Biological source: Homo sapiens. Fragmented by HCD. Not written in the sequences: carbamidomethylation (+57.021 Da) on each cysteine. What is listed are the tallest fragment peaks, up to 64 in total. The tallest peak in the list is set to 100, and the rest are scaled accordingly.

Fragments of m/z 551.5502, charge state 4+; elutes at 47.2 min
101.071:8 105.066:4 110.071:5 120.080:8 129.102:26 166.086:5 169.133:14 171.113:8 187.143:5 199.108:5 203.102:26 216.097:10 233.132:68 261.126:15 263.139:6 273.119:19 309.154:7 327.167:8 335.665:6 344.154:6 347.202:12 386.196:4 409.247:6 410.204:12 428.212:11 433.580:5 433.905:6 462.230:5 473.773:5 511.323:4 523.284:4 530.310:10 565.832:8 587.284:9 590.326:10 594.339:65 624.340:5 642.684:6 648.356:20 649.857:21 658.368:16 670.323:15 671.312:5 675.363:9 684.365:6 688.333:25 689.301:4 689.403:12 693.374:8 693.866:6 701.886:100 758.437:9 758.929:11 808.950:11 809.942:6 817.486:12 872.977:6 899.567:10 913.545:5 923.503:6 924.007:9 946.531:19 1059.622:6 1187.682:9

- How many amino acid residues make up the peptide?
  Length: 20 residues.

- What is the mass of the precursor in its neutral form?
  The m/z less the proton mass (1.00728), all multiplied by 4, is 2202.172 Da.

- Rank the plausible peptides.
  1. M[+15.9949]LPTQTISQGAIEKVKDATR, probability 99%

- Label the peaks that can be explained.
  - 101.071: imm(Q)
- 171.113: PT-CO internal
- 199.108: PT internal
- 216.097: SQ internal
- 233.132: a2
- 261.126: b2
- 273.119: SQG internal
- 309.154: PTQ-H2O internal
- 327.167: PTQ internal
- 344.154: SQGA internal
- 347.202: y3
- 409.247: y7^2+
- 428.212: PTQT internal
- 462.230: y4
- 473.773: y8^2+
- 523.284: b5-CH4SO
- 530.310: y9^2+
- 565.832: y10^2+
- 587.284: b5
- 590.326: y5
- 594.339: y11^2+
- 648.356: y18^3+
- 649.857: y12-NH3^2+
- 658.368: y12^2+
- 670.323: b6-H2O
- 671.312: b6-NH3
- 688.333: b6
- 693.374: y13-NH3^2+
- 701.886: y13^2+
- 808.950: y15^2+
- 817.486: y7
- 872.977: y16^2+
- 923.503: y17^2+
- 924.007: y17^2+ isotope
- 946.531: y8
- 1059.622: y9
- 1187.682: y11

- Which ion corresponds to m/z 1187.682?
  m/z 1187.682 is assigned as y11, that is, the last 11 residues (GAIEKVKDATR), charge 1+.

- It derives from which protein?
  Carbamoyl-phosphate synthase [ammonia], mitochondrial (CPS1, P31327), residues 1209 to 1228.

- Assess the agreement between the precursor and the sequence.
  Against the calculated m/z of 551.5492, the error is +1.8 ppm.

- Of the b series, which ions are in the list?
  b2, b5 and b6.